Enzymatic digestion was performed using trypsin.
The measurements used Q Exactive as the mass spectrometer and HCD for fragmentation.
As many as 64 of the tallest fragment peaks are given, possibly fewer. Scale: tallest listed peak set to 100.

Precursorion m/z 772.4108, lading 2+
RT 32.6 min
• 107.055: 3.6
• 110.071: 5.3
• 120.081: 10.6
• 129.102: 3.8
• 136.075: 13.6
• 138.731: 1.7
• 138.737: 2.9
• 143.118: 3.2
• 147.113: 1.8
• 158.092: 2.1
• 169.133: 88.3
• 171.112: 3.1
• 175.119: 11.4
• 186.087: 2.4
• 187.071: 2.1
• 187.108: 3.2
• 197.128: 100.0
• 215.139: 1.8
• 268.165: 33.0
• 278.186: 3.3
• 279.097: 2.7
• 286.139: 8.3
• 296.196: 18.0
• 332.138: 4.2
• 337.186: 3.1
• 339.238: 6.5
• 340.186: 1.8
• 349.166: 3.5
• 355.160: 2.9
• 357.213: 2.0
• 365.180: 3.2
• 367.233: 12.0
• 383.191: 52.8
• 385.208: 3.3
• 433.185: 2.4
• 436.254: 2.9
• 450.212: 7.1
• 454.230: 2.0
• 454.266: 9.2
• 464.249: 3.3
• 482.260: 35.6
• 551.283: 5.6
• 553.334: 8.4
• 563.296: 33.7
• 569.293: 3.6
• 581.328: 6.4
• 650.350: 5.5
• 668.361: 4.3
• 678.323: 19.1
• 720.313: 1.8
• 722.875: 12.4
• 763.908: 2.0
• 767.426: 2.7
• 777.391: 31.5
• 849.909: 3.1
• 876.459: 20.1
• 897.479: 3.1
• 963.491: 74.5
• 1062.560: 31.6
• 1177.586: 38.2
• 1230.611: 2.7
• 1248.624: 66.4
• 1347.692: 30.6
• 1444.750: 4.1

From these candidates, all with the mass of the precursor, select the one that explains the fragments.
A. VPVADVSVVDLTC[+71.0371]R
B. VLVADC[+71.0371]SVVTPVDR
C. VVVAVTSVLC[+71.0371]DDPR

Answer: A

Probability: 90%
Peak labels:
197.128: b2
169.133: a2
963.491: y8
1248.624: y11
383.191: internal PVAD
1177.586: y10
482.260: b5
563.296: y4
268.165: internal PVA
1062.560: y9
777.391: y6
1347.692: y12
876.459: y7
678.323: y5
296.196: b3
722.875: y13++
367.233: b4
175.119: y1
454.266: a5
553.334: a6
286.139: internal VAD
450.212: y3
339.238: a4
581.328: b6
650.350: b7-H2O
668.361: b7
332.138: y2-NH3
1444.750: y13
569.293: internal PVADVS
349.166: y2
278.186: b3-H2O
464.249: b5-H2O
385.208: internal VADV
187.108: internal VS
143.118: internal VA-CO
171.112: internal VA
767.426: b8
1230.611: y11-H2O
433.185: y3-NH3
158.092: y1-NH3
187.071: internal AD
215.139: internal LT